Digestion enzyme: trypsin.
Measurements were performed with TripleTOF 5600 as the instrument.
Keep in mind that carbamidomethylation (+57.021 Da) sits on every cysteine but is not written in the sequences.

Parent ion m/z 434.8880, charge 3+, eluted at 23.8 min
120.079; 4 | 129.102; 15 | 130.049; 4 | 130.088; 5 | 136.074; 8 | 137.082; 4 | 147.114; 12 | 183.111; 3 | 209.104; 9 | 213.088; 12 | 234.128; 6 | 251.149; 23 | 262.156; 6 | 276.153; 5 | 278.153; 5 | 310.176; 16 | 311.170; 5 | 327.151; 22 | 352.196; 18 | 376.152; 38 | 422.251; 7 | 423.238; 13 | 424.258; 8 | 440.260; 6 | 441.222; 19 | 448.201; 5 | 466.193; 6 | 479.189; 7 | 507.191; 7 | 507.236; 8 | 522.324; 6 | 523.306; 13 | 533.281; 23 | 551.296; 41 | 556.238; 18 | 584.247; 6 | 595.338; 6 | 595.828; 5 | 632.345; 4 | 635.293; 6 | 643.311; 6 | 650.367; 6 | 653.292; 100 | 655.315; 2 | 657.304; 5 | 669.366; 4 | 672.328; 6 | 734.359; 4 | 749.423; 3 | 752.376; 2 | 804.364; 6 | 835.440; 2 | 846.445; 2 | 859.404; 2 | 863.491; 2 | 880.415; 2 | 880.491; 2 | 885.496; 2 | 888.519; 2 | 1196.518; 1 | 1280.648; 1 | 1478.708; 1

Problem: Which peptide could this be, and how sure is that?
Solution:
  LHTAQVPDYMK (99%)

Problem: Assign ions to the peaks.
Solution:
y(1) +K 147.11
y(2) +M 278.15
y(3) +Y 441.22
y(4) +D 556.24
y(5) +P 653.29
y(5)^2 327.15
y(6) +V 752.38
y(7) +Q 880.42
b(2) +LH 251.15
b(3) +T 352.20
b(4) +A 423.24
b(5) +Q 551.30
b(5)^2 276.15
b(6) +V 650.37
y(1)-H2O 129.10
y(1)-NH3 130.09
y(5)-H2O 635.29
y(6)-H2O 734.36
b(5)-H2O 533.28
b(6)-H2O 632.35
internal PD 213.09
internal PDY 376.15
internal PDYM 507.19
imm. Y 136.07

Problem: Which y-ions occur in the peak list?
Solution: y1, y2, y3, y4, y5, y6 and y7.

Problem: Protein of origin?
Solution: Uncharacterized protein (A0A8C1UWK8), residues 105 to 115; number of other genes with the same peptide: 12.

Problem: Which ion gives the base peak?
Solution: The identity of the m/z 653.292 peak is y(5): the last 5 residues (PDYMK), charge 1+.